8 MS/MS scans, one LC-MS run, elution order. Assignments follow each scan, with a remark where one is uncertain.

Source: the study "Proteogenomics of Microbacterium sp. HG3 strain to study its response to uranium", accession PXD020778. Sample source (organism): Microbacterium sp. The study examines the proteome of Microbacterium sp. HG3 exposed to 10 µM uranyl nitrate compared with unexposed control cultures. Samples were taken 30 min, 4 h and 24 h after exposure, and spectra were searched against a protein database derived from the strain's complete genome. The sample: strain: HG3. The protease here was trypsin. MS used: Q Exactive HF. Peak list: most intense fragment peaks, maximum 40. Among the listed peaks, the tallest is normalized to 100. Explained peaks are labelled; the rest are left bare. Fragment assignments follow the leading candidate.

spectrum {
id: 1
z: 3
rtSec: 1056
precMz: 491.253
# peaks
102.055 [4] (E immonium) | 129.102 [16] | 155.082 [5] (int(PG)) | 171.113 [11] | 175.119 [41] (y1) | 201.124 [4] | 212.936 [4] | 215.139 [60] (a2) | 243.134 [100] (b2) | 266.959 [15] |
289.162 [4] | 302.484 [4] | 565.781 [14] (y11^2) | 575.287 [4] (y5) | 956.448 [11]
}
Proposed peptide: LEVPGSGTRPTSDR - probable

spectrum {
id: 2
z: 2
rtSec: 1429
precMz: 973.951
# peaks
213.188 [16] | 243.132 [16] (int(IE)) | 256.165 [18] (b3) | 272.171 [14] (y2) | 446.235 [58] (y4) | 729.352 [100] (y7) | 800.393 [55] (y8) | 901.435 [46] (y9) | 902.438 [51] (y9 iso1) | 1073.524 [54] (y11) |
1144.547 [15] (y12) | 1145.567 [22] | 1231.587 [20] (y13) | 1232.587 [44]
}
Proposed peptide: AAIEDSESATATAPADSSPR - probable

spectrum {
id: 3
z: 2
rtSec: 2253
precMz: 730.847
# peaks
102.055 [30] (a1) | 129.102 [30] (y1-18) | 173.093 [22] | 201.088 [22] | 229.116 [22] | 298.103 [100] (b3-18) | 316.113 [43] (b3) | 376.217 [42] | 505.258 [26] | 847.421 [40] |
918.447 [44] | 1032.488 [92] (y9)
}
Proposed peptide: EGEIVRDDSTDPK - possible

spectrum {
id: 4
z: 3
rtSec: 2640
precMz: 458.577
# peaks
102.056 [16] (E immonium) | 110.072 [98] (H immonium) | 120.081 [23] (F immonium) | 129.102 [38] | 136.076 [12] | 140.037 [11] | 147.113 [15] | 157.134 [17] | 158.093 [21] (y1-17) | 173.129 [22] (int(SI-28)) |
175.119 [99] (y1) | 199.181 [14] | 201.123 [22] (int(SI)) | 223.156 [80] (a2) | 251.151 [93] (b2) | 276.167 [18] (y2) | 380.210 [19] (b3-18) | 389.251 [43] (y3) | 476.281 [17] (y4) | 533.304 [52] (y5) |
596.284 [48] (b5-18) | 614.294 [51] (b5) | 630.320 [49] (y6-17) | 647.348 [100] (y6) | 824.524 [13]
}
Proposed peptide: HIFESINGSLTR - confident

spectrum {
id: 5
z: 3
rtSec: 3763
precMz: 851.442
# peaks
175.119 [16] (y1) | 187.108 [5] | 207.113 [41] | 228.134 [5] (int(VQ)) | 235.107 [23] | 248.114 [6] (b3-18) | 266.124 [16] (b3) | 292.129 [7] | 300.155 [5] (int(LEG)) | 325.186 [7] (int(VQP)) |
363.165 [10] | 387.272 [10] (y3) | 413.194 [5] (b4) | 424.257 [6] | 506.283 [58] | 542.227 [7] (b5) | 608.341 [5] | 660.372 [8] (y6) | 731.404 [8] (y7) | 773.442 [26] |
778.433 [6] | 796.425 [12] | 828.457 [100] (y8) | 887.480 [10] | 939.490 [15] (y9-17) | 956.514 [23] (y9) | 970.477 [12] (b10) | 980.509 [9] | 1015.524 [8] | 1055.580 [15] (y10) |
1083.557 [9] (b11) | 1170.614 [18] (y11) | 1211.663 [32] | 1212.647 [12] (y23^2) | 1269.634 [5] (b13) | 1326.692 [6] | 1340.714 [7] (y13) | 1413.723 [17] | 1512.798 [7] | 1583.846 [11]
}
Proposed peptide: GAHFEKGSGVLEGIDVQPASADVLR - confident
Likely co-fragmented peptide: AYQPSPGLGVAVSDPVQNPGLPPHR (3+, m/z 851.78): b2 235.11, b3 363.17, y4 506.28, y7 773.44, y8 887.48, y11 1211.66, y12 1326.69, y13 1413.72, y14 1512.80

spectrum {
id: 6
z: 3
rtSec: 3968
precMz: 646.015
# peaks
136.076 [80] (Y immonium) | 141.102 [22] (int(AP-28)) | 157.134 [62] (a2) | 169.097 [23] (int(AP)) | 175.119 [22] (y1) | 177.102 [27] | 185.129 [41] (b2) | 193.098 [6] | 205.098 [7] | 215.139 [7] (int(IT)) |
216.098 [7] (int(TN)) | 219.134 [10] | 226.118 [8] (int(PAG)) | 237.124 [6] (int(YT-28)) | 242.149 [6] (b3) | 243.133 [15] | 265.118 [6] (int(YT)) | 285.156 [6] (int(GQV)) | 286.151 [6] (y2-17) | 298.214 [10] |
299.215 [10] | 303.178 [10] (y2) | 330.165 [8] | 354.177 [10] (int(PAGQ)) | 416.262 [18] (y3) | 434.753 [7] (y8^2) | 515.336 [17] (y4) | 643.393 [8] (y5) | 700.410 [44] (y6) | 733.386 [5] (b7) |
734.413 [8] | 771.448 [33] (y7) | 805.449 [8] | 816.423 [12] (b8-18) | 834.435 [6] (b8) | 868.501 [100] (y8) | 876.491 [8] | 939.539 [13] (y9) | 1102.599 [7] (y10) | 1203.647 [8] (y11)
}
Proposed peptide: ALGYTNITYAPAGQVIQR - confident

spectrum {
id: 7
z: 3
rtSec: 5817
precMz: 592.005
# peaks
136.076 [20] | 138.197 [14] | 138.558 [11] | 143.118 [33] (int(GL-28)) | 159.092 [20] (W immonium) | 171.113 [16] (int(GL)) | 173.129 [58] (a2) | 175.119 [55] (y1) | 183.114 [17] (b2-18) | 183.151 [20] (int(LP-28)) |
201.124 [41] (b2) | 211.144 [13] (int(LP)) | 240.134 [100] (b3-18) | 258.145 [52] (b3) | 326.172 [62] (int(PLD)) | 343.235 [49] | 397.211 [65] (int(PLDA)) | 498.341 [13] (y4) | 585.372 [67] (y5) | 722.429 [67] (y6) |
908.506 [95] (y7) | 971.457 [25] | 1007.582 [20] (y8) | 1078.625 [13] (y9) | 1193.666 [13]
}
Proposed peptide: LSGLPLDAVWHSPLLR - confident

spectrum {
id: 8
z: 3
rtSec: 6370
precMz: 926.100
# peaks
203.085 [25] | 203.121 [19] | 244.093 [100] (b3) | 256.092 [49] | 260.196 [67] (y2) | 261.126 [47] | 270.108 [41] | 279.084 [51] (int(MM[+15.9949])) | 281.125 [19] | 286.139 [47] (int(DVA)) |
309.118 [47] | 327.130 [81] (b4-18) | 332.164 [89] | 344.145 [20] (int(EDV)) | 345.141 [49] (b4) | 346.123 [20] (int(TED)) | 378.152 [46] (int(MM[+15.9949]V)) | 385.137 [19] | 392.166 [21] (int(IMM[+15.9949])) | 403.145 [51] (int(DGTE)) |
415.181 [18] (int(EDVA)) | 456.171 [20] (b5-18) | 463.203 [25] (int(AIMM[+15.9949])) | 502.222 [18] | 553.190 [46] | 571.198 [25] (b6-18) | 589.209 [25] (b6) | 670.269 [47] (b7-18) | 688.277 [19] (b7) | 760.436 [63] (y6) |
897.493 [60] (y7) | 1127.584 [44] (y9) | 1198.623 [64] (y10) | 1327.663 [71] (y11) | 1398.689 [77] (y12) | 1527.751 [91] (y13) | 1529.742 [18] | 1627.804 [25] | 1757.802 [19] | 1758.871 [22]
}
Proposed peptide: ADGTEDVAIMM[+15.9949]VEAEATEHSWNLIK - possible; else ADGTEDVAIM[+15.9949]MVEAEATEHSWNLIK - possible